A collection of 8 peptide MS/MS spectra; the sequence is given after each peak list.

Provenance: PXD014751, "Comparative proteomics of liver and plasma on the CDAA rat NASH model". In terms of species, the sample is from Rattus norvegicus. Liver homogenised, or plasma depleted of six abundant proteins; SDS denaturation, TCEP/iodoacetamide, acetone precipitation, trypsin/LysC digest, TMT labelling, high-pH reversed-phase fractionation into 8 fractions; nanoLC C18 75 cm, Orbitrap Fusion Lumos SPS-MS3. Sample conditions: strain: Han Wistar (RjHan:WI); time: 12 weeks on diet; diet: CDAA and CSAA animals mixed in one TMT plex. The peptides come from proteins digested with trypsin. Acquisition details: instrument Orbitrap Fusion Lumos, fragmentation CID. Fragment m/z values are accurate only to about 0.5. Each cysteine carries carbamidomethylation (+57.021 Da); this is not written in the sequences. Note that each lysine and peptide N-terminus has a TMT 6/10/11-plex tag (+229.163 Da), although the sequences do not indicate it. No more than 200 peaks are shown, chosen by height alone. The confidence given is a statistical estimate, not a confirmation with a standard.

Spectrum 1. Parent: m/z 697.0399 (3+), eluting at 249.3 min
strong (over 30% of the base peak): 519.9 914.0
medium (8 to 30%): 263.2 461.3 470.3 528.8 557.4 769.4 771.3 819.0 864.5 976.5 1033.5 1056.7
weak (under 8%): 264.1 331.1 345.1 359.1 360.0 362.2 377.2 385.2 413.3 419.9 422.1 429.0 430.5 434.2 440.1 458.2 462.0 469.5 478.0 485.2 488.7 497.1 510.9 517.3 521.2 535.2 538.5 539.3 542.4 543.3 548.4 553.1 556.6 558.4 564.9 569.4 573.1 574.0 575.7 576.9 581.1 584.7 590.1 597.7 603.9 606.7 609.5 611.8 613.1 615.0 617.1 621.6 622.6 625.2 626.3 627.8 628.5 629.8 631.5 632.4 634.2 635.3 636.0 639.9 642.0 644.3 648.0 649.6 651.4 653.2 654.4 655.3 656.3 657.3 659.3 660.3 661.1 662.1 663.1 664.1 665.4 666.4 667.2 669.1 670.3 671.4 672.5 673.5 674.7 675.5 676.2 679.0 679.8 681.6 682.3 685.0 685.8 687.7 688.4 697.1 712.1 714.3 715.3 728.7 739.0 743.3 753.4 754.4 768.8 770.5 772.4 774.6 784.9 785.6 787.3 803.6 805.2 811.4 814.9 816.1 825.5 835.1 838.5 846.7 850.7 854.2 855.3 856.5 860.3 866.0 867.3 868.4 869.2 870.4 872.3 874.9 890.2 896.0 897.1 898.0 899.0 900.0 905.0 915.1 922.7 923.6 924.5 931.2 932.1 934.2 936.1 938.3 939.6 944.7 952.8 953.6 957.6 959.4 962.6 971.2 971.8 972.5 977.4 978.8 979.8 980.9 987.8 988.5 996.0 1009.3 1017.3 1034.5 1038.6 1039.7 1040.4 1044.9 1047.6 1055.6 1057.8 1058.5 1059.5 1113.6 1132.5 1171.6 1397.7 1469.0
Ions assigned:
ion	m/z
y(2)	263.2
y(4)	461.3
b(8)-H2O^2	519.9
b(8)^2	528.8
b(9)-H2O^2	548.4
b(9)^2	557.4
b(4)	656.3
b(4) iso1	657.3
b(5)	769.4
b(5) iso1	770.5
b(13)^2	814.9
b(6)	856.5
b(14)^2	864.5
b(15)-H2O^2	905.0
b(15)^2	914.0
b(7)-H2O	939.6
b(7)	957.6
b(16)^2	962.6
y(8)	976.5
y(8) iso1	977.4
y(9)	1033.5
y(9) iso1	1034.5
b(8)-H2O	1038.6
b(8)-H2O iso1	1039.7
b(8)	1056.7
b(8) iso1	1057.8
b(9)	1113.6
ID: AELLISTVGPEECVVPF
Confidence: 99%
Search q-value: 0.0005
Organism: Rattus norvegicus
Peptide ends: one end was not made by the enzyme
Residues the ladder does not order: A1-L4, P10-C13

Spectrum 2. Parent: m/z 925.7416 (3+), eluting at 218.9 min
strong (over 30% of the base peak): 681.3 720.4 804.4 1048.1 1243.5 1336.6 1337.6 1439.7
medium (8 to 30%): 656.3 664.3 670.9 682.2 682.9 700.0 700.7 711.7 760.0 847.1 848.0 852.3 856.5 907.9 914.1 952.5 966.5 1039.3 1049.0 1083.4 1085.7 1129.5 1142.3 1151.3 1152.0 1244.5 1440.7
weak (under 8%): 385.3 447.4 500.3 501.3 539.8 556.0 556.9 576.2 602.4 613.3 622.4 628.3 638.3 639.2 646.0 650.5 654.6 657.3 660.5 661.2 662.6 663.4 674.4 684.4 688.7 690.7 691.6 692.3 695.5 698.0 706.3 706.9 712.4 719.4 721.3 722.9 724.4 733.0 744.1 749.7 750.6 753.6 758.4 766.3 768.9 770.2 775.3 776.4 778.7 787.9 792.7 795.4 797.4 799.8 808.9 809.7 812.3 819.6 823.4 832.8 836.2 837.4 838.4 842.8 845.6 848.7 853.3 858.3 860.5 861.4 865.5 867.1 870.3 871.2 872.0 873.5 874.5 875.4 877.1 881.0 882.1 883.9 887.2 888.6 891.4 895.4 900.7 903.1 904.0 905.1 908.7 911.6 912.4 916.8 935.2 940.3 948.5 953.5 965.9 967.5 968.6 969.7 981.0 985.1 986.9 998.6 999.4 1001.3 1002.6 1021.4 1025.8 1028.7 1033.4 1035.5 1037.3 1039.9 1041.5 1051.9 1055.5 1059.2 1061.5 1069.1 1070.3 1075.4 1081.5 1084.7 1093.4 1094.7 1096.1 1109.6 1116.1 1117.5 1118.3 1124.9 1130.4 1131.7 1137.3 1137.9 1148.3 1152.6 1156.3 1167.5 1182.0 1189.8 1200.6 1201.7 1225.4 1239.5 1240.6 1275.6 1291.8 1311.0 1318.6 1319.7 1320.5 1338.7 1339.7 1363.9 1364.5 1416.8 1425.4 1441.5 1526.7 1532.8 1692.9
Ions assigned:
ion	m/z
y(6)-NH3	664.3
b(9)^2	670.9
y(6)	681.3
y(6) iso1	682.2
b(10)^2	720.4
b(11)-H2O^2	760.0
b(13)^2	847.1
y(9)	952.5
y(9) iso1	953.5
b(6)	966.5
b(6) iso1	967.5
b(17)-H2O^2	1039.3
b(17)^2	1048.1
y(10)	1083.4
b(7)	1129.5
b(7) iso1	1130.4
b(8)	1243.5
b(8) iso1	1244.5
y(13)	1336.6
y(13) iso1	1337.6
b(10)	1439.7
b(10) iso1	1440.7
y(15)	1532.8
ID: CWSSDTYNPVPGVMDGVPSSNNY
Confidence: 90%
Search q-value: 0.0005
Organism: Rattus norvegicus
Peptide ends: one end was not made by the enzyme
Residues the ladder does not order: C1-T6, P11-V13, D15-V17, P18-Y23

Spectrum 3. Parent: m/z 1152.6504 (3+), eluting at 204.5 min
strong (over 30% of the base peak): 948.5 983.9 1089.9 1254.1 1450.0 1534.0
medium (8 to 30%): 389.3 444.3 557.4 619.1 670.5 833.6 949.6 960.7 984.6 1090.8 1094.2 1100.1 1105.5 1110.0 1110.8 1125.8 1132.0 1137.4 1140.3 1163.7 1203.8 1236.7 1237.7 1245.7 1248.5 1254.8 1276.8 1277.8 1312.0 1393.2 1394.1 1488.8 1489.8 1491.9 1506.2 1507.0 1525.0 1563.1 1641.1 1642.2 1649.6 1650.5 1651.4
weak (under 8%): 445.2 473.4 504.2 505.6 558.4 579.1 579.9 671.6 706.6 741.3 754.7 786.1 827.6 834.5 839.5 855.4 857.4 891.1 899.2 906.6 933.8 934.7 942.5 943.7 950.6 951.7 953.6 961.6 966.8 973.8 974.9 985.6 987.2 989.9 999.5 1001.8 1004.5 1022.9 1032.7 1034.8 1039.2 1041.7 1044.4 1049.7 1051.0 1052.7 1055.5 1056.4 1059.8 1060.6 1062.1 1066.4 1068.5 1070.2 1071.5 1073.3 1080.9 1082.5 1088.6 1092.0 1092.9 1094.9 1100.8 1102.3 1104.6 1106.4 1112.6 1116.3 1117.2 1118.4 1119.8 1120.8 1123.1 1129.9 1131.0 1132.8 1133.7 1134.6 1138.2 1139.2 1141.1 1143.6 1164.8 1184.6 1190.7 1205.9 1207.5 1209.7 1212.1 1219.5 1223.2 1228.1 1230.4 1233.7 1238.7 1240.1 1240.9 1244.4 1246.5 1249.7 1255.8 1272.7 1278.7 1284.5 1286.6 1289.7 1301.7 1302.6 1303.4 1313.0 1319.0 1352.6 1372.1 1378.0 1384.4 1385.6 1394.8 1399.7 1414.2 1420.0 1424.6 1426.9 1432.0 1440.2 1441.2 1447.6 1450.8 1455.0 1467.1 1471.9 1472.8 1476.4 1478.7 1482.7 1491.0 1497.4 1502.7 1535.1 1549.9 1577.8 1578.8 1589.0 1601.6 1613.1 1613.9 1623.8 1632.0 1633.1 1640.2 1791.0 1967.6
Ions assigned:
ion	m/z
y(3)	389.3
b(2)	444.3
b(2) iso1	445.2
y(4)	504.2
b(3)	557.4
b(3) iso1	558.4
y(8)^2	619.1
b(4)	670.5
b(4) iso1	671.6
b(5)	833.6
b(5) iso1	834.5
b(6)	948.5
b(6) iso1	949.6
y(6)	960.7
y(6) iso1	961.6
y(13)^2	983.9
b(20)^3	984.6
y(15)^2	1089.9
b(23)^3	1094.2
b(16)^2	1110.0
y(16)-H2O^2	1137.4
y(17)^2	1203.8
y(8)	1236.7
y(8) iso1	1237.7
y(18)-NH3^2 or y(18)-H2O^2	1245.7
b(18)^2	1248.5
y(18)^2	1254.1
y(19)^2	1312.0
y(20)^2	1393.2
y(21)^2	1450.0
y(22)^2	1506.2
b(21)-H2O^2	1525.0
b(21)^2	1534.0
y(23)^2	1563.1
b(23)^2	1641.1
ID: TIILYDTN(deam)LPDVSAKDFEKVDLTR via the M+1 peak
Confidence: 90%
Organism: Rattus norvegicus
Residues the ladder does not order: N8-L9, P10-D11, V12-D16, F17-E18, K19-V20, L22-T23

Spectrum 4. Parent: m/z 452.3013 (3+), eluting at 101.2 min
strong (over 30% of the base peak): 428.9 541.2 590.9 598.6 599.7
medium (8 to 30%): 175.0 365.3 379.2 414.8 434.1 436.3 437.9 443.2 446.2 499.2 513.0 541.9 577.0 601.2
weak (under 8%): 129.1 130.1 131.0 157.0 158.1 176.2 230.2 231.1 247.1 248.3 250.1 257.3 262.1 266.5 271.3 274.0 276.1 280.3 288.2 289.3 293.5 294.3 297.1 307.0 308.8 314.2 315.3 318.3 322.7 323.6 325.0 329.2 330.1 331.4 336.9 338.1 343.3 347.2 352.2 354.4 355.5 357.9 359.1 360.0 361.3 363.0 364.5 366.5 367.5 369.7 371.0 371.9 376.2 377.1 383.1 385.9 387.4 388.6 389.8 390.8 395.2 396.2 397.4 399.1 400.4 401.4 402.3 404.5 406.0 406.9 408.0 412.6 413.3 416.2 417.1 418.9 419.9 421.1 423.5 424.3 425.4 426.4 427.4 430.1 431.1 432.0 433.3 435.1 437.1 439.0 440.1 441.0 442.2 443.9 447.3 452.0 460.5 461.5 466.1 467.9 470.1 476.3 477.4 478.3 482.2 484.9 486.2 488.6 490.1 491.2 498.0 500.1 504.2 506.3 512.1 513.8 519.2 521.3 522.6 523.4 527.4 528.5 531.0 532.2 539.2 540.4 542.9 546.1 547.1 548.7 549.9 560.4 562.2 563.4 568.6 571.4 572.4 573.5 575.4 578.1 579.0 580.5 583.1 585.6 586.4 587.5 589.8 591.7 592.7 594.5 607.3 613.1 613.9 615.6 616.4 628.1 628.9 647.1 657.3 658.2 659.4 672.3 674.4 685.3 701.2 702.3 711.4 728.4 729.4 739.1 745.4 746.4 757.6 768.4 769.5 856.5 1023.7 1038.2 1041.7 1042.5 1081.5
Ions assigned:
ion	m/z
y(1)	175.0
b(3)^2	379.2
b(4)^2	428.9
precursor-H2O^3	446.2
b(5)^2	477.4
y(5)	499.2
y(5) iso1	500.1
b(6)^2	513.0
b(7)^2	541.2
b(8)^2	590.9
y(6)	598.6
a(2)	616.4
a(3)	729.4
y(8)	768.4
y(8) iso1	769.5
b(4)	856.5
ID: KGLVPAGVR
Confidence: 98%
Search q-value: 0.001
Organism: Rattus norvegicus
Peptide ends: one end was not made by the enzyme
Residues the ladder does not order: G2-L3

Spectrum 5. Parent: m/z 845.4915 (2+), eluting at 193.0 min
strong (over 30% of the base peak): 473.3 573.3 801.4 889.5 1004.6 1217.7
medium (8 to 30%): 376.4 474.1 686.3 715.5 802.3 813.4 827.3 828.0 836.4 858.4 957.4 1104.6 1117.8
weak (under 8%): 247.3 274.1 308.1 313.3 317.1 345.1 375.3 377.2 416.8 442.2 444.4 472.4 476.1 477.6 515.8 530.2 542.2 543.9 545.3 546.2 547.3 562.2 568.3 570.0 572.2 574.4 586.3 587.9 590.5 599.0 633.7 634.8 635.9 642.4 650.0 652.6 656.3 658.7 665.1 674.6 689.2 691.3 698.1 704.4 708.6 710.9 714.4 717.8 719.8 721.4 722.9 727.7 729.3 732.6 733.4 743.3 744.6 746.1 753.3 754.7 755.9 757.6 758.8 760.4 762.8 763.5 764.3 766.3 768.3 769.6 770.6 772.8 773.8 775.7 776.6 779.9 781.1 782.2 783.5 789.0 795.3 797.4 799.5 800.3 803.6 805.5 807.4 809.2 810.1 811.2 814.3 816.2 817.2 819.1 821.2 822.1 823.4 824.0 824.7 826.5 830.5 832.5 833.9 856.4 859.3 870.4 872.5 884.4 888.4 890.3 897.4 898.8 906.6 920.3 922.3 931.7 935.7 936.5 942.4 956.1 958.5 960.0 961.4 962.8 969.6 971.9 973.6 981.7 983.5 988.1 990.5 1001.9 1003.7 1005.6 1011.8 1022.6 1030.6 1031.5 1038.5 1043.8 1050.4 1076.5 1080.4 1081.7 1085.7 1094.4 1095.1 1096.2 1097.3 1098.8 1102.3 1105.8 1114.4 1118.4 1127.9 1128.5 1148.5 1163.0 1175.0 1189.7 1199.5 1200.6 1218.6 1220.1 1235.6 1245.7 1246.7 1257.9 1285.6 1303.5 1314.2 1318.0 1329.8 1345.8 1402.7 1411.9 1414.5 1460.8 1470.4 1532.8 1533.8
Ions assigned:
ion	m/z
b(1)	345.1
y(1)	376.4
y(1) iso1	377.2
y(2)	473.3
b(3)	573.3
b(3) iso1	574.4
y(3)	586.3
b(4)	686.3
y(4)-H2O	715.5
y(4)	733.4
b(5)-H2O	783.5
b(5)	801.4
b(5) iso1	802.3
y(5)	832.5
precursor-H2O^2	836.4
b(6)	858.4
b(6) iso1	859.3
y(6)	889.5
b(7)	957.4
b(7) iso1	958.5
y(7)	1004.6
y(7) iso1	1005.6
b(8)	1104.6
b(8) iso1	1105.8
y(8)	1117.8
a(9)	1189.7
b(9)	1217.7
b(9) iso1	1218.6
y(9)	1246.7
y(10)	1345.8
ID: DVEIN(deam)GVFIPK
Confidence: 99%
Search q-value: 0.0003
Residues the ladder does not order: none

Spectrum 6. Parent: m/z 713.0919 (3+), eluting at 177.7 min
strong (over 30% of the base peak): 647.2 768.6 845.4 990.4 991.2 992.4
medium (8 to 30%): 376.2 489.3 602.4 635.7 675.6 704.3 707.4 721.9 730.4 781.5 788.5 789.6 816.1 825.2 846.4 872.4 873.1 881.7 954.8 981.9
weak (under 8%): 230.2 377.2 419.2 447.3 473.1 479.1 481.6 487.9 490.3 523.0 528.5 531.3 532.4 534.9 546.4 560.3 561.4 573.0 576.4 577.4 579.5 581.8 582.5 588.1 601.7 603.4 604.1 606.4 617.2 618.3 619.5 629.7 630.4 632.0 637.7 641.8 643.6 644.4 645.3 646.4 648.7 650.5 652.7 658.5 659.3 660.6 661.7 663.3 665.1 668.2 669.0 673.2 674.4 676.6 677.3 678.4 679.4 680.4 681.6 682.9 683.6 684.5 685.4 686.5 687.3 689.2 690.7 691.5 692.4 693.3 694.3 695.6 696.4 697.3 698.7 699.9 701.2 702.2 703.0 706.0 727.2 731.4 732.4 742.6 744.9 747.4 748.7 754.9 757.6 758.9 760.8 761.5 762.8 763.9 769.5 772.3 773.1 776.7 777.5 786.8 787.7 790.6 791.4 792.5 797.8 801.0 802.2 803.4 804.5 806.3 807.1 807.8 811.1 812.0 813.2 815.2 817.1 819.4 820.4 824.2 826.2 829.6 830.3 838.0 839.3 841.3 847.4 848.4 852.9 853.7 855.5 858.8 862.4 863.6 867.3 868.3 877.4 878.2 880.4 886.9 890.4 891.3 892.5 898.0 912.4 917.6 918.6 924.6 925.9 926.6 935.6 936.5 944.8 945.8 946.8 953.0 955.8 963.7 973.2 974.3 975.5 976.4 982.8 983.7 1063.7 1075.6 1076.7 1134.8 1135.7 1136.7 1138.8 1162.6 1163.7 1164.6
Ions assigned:
ion	m/z
y(1)	376.2
y(1) iso1	377.2
b(2)	447.3
y(2)	489.3
y(2) iso1	490.3
b(3)	560.3
b(3) iso1	561.4
y(3)	602.4
y(3) iso1	603.4
b(4)	617.2
b(4) iso1	618.3
y(7)^2	647.2
b(8)^2	675.6
y(8)^2 or b(9)^2	704.3
precursor-H2O^3	707.4
b(5)	730.4
b(10)^2	768.6
y(5)	788.5
y(10)^2	789.6
b(11)-H2O^2	816.1
b(11)^2	825.2
b(6)	845.4
b(6) iso1	846.4
b(12)^2	881.7
y(6)	935.6
y(6) iso1	936.5
ID: GCIGIDKFGEILK
Confidence: 99%
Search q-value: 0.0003
Organism: Rattus norvegicus
Peptide ends: one end was not made by the enzyme
Residues the ladder does not order: G1-C2, G9-E10

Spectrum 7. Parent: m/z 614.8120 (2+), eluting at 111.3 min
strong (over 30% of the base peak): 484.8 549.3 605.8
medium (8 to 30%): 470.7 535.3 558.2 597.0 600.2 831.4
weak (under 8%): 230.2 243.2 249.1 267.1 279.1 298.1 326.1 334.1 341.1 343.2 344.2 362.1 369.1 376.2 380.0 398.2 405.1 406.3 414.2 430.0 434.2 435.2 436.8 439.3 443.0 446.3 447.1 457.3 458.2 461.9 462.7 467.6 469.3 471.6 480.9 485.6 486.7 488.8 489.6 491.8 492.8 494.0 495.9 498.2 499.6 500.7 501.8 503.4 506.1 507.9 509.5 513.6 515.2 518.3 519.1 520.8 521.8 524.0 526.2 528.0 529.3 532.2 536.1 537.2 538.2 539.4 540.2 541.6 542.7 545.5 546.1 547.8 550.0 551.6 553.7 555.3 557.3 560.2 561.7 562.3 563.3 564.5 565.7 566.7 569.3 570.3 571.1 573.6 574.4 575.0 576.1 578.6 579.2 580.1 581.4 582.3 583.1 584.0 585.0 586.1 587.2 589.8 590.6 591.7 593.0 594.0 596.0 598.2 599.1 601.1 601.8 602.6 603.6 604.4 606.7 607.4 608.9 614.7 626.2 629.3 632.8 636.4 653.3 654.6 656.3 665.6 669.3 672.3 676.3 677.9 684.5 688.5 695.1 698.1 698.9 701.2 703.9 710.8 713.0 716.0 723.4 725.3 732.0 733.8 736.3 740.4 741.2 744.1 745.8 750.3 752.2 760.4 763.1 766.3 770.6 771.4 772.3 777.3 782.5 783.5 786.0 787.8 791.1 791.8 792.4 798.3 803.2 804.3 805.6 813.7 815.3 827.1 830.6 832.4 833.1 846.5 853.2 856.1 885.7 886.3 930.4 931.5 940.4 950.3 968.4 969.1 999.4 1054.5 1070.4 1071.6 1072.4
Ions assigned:
ion	m/z
b(1)	343.2
y(3)	398.2
b(2)	414.2
b(7)^2	484.8
b(8)^2	549.3
b(4)	600.2
b(4) iso1	601.1
precursor-H2O^2	605.8
y(5)	629.3
b(5)	760.4
b(6)	831.4
b(6) iso1	832.4
y(8)	886.3
b(7)	968.4
ID: LAADCAHEL
Confidence: 99%
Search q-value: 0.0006
Organism: Rattus norvegicus
Peptide ends: one end was not made by the enzyme
Residues the ladder does not order: A3-D4

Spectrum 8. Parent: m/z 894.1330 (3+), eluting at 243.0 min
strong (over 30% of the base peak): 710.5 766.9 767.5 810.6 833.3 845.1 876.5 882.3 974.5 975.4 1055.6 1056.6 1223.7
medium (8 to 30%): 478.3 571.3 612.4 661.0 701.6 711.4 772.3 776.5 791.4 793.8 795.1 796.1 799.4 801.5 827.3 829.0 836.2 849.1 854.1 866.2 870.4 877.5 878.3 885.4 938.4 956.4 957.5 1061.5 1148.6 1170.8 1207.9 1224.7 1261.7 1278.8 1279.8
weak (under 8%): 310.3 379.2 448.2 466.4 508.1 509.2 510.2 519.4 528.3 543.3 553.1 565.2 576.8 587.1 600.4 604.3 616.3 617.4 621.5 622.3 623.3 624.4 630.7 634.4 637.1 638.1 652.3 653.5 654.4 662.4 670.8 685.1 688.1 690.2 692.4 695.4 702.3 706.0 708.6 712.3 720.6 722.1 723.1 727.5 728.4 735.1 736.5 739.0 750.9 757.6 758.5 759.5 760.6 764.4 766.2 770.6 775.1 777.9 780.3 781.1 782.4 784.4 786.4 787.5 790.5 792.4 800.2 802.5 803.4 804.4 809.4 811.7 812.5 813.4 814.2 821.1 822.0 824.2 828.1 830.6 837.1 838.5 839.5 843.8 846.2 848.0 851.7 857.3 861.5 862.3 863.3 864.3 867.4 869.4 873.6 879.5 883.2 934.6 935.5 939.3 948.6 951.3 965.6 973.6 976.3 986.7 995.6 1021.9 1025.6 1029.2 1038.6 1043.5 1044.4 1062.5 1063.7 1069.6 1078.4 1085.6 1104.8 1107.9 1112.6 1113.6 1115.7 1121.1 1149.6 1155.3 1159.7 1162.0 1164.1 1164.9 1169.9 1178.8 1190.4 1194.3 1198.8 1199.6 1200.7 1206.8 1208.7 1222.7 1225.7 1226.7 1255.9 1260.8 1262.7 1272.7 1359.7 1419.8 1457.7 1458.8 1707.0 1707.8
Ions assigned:
ion	m/z
b(3)	571.3
b(10)^2	612.4
b(11)^2	661.0
b(12)-H2O^2	701.6
b(12)^2	710.5
b(13)^2	766.9
b(5)	782.4
b(14)-H2O^2	801.5
b(14)^2	810.6
b(15)-H2O^2	845.1
b(15)^2	854.1
b(6)	869.4
y(9)-H2O	956.4
y(9)-H2O iso1	957.5
y(9)	974.5
y(9) iso1	975.4
b(8)	1055.6
b(8) iso1	1056.6
y(10)	1061.5
y(10) iso1	1062.5
y(11)	1148.6
y(11) iso1	1149.6
b(22)^2	1207.9
b(10)	1223.7
b(10) iso1	1224.7
y(12)	1261.7
y(12) iso1	1262.7
b(12)	1419.8
y(14)	1457.7
y(14) iso1	1458.8
b(15)	1707.0
ID: ILDPNSGEPAPVLSSPPPTDLSTF
Confidence: 90%
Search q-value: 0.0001
Organism: Rattus norvegicus
Peptide ends: one end was not made by the enzyme
Residues the ladder does not order: I1-D3, P4-N5, G7-E8, P9-A10, P16-S22, T23-F24